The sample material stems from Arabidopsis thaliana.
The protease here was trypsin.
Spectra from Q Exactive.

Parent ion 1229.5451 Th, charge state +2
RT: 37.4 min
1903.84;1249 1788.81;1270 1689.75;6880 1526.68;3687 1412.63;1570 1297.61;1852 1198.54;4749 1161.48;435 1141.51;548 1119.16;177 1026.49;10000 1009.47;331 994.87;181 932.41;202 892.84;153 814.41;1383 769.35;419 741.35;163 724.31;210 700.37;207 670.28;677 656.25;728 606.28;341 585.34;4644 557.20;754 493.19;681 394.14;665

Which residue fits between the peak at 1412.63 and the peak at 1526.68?
Gap of 114.05 observed, consistent with residue mass 114.04 for asparagine (N).

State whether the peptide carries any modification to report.
No reportable modification.

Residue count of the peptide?
Residue count: 21.

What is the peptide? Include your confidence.
IYDYDVYNDVGDPDNDPELAR, 99%

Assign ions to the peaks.
493.19 (DYDV internal), 585.34 (y5), 670.28 (b5), 700.37 (y6), 741.35 (a6), 769.35 (b6), 814.41 (y7), 932.41 (b7), 1009.47 (y9-NH3), 1026.49 (y9), 1141.51 (y10), 1161.48 (b9), 1198.54 (y11), 1297.61 (y12), 1412.63 (y13), 1526.68 (y14), 1689.75 (y15), 1788.81 (y16), 1903.84 (y17)

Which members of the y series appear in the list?
y5, y6, y7, y9, y10, y11, y12, y13, y14, y15, y16 and y17.

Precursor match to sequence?
Error +6.0 ppm vs. calculated m/z 1229.5377.